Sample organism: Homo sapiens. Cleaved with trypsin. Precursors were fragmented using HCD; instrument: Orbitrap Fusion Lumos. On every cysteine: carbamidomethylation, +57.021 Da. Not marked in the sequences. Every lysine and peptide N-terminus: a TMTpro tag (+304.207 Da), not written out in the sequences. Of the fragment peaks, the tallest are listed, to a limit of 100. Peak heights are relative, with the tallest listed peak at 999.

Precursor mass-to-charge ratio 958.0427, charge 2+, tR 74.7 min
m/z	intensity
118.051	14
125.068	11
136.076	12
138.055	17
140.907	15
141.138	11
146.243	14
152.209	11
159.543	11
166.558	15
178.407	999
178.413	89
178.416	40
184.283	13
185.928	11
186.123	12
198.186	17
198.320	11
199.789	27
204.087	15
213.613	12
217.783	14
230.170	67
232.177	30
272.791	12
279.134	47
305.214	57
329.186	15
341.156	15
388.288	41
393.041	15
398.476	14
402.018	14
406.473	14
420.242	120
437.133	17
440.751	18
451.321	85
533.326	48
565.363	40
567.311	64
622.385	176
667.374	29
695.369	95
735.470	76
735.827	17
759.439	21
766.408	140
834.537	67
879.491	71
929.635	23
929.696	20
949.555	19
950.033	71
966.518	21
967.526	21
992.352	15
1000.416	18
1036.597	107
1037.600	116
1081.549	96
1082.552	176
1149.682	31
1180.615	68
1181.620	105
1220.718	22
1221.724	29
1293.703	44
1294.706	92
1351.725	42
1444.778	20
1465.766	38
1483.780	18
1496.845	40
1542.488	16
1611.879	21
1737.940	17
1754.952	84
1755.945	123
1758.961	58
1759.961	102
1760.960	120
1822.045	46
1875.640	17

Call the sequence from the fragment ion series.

Precursor (2+) at m/z 958.0427: neutral mass 1914.071 Da.

Series: y; read from: C-terminus; start: water plus a proton (19.018):
y1 451.321: +432.303 = K(+304.21)
y2 565.363: +114.042 = N
y3 622.385: +57.022 = G
y4 735.470: +113.085 = L/I
y5 834.537: +99.067 = V
y7 1036.597: +202.060 = a gap (could be A + M, or D + S, in either order)
y8 1149.682: +113.085 = L/I
y9 1220.718: +71.036 = A
Final y -> MH+: 694.36 = a stretch of undetermined residues

From a start of one proton (1.007), the b ions read from the N-terminal end:
b1 420.242: +419.235 = D with the terminal +304.21
b2 567.311: +147.069 = F
b3 695.369: +128.058 = Q
b4 766.408: +71.039 = A
b5 879.491: +113.083 = L/I
b6 966.518: +87.027 = S
b7 1081.549: +115.031 = D
b8 1180.615: +99.066 = V
b9 1293.703: +113.088 = L/I
Going from the last b ion to the whole peptide (MH+ minus water): 603.36 = a stretch of undetermined residues

The peptide in the match is DFQAISDVIGNK, at 1914.071 Da by calculation. Note that the steps do not separate L from I.

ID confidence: high
Assigned peaks: 305.214 -> tag ion, 420.242 -> b1, 451.321 -> y1, 565.363 -> y2, 567.311 -> b2, 622.385 -> y3, 667.374 -> a3, 695.369 -> b3, 735.470 -> y4, 766.408 -> b4, 834.537 -> y5, 879.491 -> b5, 966.518 -> b6, 967.526 -> b6 iso1, 1036.597 -> y7, 1037.600 -> y7 iso1, 1081.549 -> b7, 1149.682 -> y8, 1180.615 -> b8, 1220.718 -> y9, 1221.724 -> y9 iso1, 1293.703 -> b9